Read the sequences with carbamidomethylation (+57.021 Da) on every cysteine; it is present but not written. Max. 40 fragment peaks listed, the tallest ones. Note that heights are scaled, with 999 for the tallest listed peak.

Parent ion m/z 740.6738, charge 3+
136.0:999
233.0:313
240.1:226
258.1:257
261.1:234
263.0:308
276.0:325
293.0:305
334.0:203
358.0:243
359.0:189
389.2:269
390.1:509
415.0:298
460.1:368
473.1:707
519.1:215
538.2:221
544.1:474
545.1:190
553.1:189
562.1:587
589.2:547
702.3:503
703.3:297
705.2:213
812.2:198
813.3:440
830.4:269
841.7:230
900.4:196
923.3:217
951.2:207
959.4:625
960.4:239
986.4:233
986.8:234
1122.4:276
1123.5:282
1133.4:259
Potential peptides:
  EVM[Oxidation]DAPYEFYEQIEALEK | 0.99
Mods: oxidation on M3
Calculated mass: 2218.9980 Da
Share of listed intensity explained: 61%
Bond coverage: 10 of 17
Protein: arsenite-transporting ATPase (Tery_0013, Q11AD6)
Protein positions: 186-203
Stretches of unproven order: E1-A5, P6-E8, E17-K18
Fragment ions: 136.0: Imm-Y; 473.1: b4-H2O; 959.4: y8; 562.1: b5; 589.2: y5; 702.3: y6; 544.1: b5-H2O; 813.3: y7-NH3; 460.1: y4; 276.0: y2; 703.3: y6 M+1; 1122.4: y9; 389.2: y3; 830.4: y7; 258.1: y2-H2O; 358.0: b3-H2O; 960.4: y8 M+1; 923.3: a8 or y15++; 951.2: b8; 545.1: b5-H2O M+1

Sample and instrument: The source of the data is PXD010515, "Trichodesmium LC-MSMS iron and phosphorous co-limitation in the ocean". Taxonomy: Trichodesmium erythraeum IMS101. Conditions of this sample: strain: IMS101. Protein digestion was performed with trypsin. MS used: Orbitrap Fusion. Fragment tolerance: 0.5 m/z.